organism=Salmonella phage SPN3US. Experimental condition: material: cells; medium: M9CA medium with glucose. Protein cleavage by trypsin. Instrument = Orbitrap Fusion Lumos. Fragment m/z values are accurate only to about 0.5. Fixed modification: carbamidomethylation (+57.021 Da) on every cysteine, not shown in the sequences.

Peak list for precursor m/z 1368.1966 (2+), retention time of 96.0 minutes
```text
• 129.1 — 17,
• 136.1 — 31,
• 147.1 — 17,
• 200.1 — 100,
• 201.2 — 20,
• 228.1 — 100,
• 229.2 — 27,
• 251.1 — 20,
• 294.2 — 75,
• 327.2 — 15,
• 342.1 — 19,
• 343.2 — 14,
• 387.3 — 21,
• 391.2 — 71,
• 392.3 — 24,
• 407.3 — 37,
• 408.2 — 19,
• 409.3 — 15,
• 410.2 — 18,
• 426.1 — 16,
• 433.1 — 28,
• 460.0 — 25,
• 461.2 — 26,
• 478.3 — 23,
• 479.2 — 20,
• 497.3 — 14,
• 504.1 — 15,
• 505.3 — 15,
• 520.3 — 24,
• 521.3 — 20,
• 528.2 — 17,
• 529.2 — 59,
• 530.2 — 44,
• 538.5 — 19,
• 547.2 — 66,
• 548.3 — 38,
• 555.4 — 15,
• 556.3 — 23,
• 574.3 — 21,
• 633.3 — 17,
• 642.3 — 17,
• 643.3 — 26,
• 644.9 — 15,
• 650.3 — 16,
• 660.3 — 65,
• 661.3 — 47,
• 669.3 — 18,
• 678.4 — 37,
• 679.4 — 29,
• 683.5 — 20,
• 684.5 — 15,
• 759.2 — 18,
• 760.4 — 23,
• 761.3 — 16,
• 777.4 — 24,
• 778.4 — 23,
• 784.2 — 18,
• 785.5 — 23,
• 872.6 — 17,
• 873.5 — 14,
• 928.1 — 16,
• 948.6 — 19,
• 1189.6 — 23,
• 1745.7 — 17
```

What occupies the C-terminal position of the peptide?
The residue is lysine (K).

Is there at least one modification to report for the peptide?
No.

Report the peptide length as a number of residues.
23 residues long.

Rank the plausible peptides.
NIYSSIVSQPEDNVNKYTYLIFK (confidence 99%)

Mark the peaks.
147.1 -> y1, 294.2 -> y2, 407.3 -> y3, 520.3 -> y4, 683.5 -> y5, 1189.6 -> y9, 872.6 -> y14++, 228.1 -> b2, 391.2 -> b3, 478.3 -> b4, 678.4 -> b6, 777.4 -> b7, 129.1 -> y1-H2O, 461.2 -> b4-NH3, 547.2 -> b5-H2O, 660.3 -> b6-H2O, 760.4 -> b7-NH3, 200.1 -> a2, 650.3 -> a6, 136.1 -> imm Y, 392.3 -> b3 isotope

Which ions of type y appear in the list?
y1, y2, y3, y4, y5, y9 and y14.

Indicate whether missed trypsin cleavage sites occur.
Uncut after K16; total 1.

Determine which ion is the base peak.
Peak m/z 228.1 -> b2: the first 2 residues (NI), charge 1+.